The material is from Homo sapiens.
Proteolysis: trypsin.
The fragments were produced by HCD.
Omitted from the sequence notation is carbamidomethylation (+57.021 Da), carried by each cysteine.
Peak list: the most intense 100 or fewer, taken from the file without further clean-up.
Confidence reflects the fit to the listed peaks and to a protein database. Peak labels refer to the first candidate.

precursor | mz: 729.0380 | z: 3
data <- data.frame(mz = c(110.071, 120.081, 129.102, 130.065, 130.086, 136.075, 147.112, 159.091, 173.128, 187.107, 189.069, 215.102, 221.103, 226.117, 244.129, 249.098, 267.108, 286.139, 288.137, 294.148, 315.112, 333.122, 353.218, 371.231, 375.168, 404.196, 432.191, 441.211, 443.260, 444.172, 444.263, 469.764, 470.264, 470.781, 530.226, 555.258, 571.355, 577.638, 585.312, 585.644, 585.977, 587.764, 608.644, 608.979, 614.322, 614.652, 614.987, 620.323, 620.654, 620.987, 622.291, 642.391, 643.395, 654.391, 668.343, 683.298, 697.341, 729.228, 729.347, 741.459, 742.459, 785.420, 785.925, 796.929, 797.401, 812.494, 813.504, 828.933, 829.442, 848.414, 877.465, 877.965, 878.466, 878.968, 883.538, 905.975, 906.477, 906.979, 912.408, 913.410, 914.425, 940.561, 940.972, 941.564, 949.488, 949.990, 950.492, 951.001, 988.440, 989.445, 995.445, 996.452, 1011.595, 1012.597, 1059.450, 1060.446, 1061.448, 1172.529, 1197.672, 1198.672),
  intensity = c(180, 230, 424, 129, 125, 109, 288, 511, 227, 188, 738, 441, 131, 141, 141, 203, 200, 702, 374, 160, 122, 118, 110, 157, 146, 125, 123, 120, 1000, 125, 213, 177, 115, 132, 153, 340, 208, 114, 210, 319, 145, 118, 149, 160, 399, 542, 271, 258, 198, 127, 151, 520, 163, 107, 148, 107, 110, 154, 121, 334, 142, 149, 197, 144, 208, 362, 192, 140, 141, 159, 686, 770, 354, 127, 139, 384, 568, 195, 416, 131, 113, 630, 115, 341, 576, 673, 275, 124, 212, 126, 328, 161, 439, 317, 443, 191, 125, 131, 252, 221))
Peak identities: 147.112 [y1], 443.260 [y4], 571.355 [y5], 642.391 [y6], 741.459 [y7], 371.231 [y7++], 812.494 [y8], 883.538 [y9], 940.561 [y10], 470.781 [y10++], 1011.595 [y11], 1197.672 [y12], 785.420 [y16++], 828.933 [y17++], 877.465 [y18++], 905.975 [y19++], 949.488 [y20++], 189.069 [b2], 288.137 [b3], 375.168 [b4], 432.191 [b5], 988.440 [b11], 129.102 [y1-H2O], 130.086 [y1-NH3], 940.972 [y20-NH3++], 404.196 [a5], 187.107 [int(VS)], 226.117 [int(PQ)], 244.129 [int(GVS)], 444.172 [int(PSGSD)], 159.091 [immonium W], 444.263 [y4 13C], 643.395 [y6 13C], 742.459 [y7 13C], 785.925 [y16++ 13C], 813.504 [y8 13C], 877.965 [y18++ 13C], 878.466 [y18++ 13C2], 878.968 [y18++ 13C3], 906.477 [y19++ 13C], 906.979 [y19++ 13C2], 941.564 [y10 13C], 949.990 [y20++ 13C], 950.492 [y20++ 13C2], 951.001 [y20++ 13C3], 989.445 [b11 13C], 1012.597 [y11 13C], 1198.672 [y12 13C]
Putative peptide: MGVSGPSGSDLWAGAAVAKPQAK - 0.99
Mods: none; Molecular formula: C95H153N27O30S; Calculated monoisotopic mass: 2184.0997 Da; Precursor error: -3.5 ppm; Matched intensity: 58%